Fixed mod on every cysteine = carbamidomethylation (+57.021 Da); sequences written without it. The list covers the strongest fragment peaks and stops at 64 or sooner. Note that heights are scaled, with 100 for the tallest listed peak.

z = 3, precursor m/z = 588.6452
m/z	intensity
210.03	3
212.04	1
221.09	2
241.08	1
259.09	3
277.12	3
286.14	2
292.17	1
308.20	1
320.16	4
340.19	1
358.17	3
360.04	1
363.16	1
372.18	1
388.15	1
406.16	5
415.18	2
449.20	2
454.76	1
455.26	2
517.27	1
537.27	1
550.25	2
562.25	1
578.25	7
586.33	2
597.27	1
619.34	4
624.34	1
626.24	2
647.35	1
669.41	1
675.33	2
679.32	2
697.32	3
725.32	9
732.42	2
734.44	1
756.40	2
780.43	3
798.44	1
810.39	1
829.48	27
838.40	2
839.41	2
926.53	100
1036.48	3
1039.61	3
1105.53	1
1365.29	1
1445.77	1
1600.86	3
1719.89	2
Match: YGVEEFLPPIENTKK (confidence 0.99)
PTMs: none
Calculated mass: 1762.9142 Da
Mass error: -0.2 ppm
Explained intensity: 80%
Backbone bonds with an ion: 10 of 14
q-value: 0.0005
Taxon: Saccharomyces cerevisiae
Annotated peaks:
- 926.53: y8+
- 829.48: y7+
- 725.32: b6+
- 578.25: b5+
- 406.16: EEF internal
- 320.16: b3+
- 619.34: y5+
- 697.32: a6+
- 259.09: EE internal
- 1039.61: y9+
- 1600.86: y14+
- 277.12: EF internal
- 449.20: b4+
- 455.26: y8-NH3++
- 415.18: GVEE internal
- 839.41: b7+ iso1
- 838.40: b7+
- 221.09: b2+
- 732.42: y6+
- 286.14: GVE internal
- 454.76: y8-H2O++
- 308.20: LPP internal
- 292.17: a3+
- 241.08: EE-H2O internal

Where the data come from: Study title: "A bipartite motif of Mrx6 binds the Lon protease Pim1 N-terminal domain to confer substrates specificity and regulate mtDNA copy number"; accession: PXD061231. The sample was taken from Saccharomyces cerevisiae. Experimental condition: material: mitochondria. Digestion enzyme: trypsin. Instrument of acquisition: impact II. These are deconvoluted peaks, so an ion of higher charge, the precursor included, can appear at its 1+ m/z.